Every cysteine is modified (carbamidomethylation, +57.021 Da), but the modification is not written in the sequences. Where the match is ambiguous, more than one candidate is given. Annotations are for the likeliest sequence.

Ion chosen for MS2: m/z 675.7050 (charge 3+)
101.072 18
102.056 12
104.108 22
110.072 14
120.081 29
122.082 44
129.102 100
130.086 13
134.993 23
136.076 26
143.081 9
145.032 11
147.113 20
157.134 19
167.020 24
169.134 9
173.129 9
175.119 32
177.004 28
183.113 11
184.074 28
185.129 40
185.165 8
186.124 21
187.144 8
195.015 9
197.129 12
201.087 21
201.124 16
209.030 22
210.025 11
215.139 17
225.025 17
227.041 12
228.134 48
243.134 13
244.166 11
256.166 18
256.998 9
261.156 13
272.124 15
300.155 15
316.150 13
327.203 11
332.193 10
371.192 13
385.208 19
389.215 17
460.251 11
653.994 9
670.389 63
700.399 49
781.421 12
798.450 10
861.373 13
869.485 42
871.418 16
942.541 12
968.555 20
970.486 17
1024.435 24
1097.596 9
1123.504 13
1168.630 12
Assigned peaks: 700.399 -> y(6), 175.119 -> y(1), 970.486 -> b(8), 871.418 -> b(7), 201.124 -> a(2), 102.056 -> a(1), 942.541 -> y(9)
Interpretation: EVLRDEEVIGGKPVTVER (fairly high, 90%)
PTMs: none
Share of listed intensity explained: 12%
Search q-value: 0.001

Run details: Sample origin: Macrostomum lignano. The digest was prepared with trypsin. Fragmentation: HCD; instrument: Q Exactive.